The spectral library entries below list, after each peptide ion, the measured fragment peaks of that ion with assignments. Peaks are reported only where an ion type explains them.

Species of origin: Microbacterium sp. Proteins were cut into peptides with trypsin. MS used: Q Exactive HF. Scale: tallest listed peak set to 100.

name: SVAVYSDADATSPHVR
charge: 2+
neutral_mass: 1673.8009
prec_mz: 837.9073
peak_list:
- [136.076, 23, "imm Y"]
- [143.118, 7, "VA-CO internal"]
- [159.113, 44, "a2"]
- [171.112, 7, "VA internal"]
- [175.119, 9, "y1"]
- [187.108, 70, "b2"]
- [258.145, 100, "b3"]
- [329.217, 6, "a4"]
- [357.213, 9, "b4"]
- [508.298, 19, "y4"]
- [595.328, 7, "y5"]
- [696.378, 7, "y6"]
- [767.410, 10, "y7"]
- [882.446, 7, "y8"]
- [883.453, 8, "y8+i"]
- [953.476, 7, "y9"]
- [1068.494, 7, "y10"]
- [1155.533, 23, "y11"]
- [1318.608, 16, "y12"]
Est. probability: 99%

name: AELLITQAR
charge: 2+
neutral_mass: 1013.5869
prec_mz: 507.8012
peak_list:
- [84.045, 5, "imm E-H2O"]
- [86.097, 100, "imm L/I"]
- [102.055, 14, "imm E"]
- [173.092, 47, "a2"]
- [175.118, 17, "y1"]
- [199.180, 24, "LL-CO internal"]
- [201.087, 90, "b2"]
- [215.139, 3, "IT internal"]
- [227.175, 13, "LL internal"]
- [246.156, 4, "y2"]
- [314.171, 46, "b3"]
- [374.215, 6, "y3"]
- [475.263, 53, "y4"]
- [588.347, 84, "y5"]
- [701.431, 58, "y6"]
- [814.519, 28, "y7"]
Est. probability: 99%

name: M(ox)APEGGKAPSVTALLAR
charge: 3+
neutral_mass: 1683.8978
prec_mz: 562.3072
peak_list:
- [175.119, 26, "y1"]
- [186.124, 4, "GK internal"]
- [191.085, 100, "a2"]
- [199.108, 14, "PE-CO internal"]
- [219.080, 25, "b2"]
- [227.104, 6, "PE internal"]
- [243.143, 3, "GGK internal"]
- [314.181, 5, "GGKA internal"]
- [341.145, 5, "PEGG internal"]
- [359.241, 4, "y3"]
- [469.242, 11, "PEGGK internal"]
- [472.323, 10, "y4"]
- [543.360, 13, "y5"]
- [644.414, 23, "y6"]
- [743.481, 5, "y7"]
- [830.514, 5, "y8"]
- [927.564, 55, "y9"]
- [998.607, 15, "y10"]
Est. probability: 99%

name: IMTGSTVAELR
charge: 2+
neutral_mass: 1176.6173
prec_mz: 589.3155
peak_list:
- [86.097, 64, "imm L/I"]
- [104.053, 16, "imm M"]
- [131.081, 2, "TG-CO internal"]
- [159.076, 6, "TG internal"]
- [175.119, 12, "y1"]
- [201.123, 1, "TV internal"]
- [205.101, 4, "MT-CO internal"]
- [217.137, 89, "a2"]
- [233.094, 5, "MT internal"]
- [245.132, 28, "b2"]
- [246.110, 1, "TGS internal"]
- [271.175, 3, "y2-NH3"]
- [288.202, 18, "y2"]
- [346.180, 2, "b3"]
- [417.246, 4, "y3"]
- [488.283, 18, "y4"]
- [523.767, 2, "y10-H2O²⁺"]
- [587.351, 12, "y5"]
- [688.400, 14, "y6"]
- [775.429, 14, "y7"]
- [832.453, 33, "y8"]
- [915.491, 6, "y9-H2O"]
- [933.500, 100, "y9"]
- [1046.528, 4, "y10-H2O"]
- [1064.538, 15, "y10"]
Est. probability: 99%

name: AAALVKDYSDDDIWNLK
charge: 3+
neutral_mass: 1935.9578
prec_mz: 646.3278
peak_list:
- [136.076, 24, "imm Y"]
- [143.081, 100, "b2"]
- [147.112, 24, "y1"]
- [159.091, 50, "imm W"]
- [214.118, 53, "b3"]
- [256.164, 12, "AAL internal"]
- [260.196, 26, "y2"]
- [299.207, 11, "a4"]
- [327.200, 7, "b4"]
- [357.212, 6, "y3-NH3"]
- [374.238, 25, "y3"]
- [414.212, 6, "IWN internal"]
- [560.319, 46, "y4"]
- [673.400, 18, "y5"]
- [788.424, 13, "y6"]
- [903.463, 6, "y7"]
- [1018.484, 5, "y8"]
- [1105.521, 6, "y9"]
- [1268.574, 5, "y10"]
- [1383.599, 11, "y11"]
- [1384.594, 15, "y11+i"]
Est. probability: 99%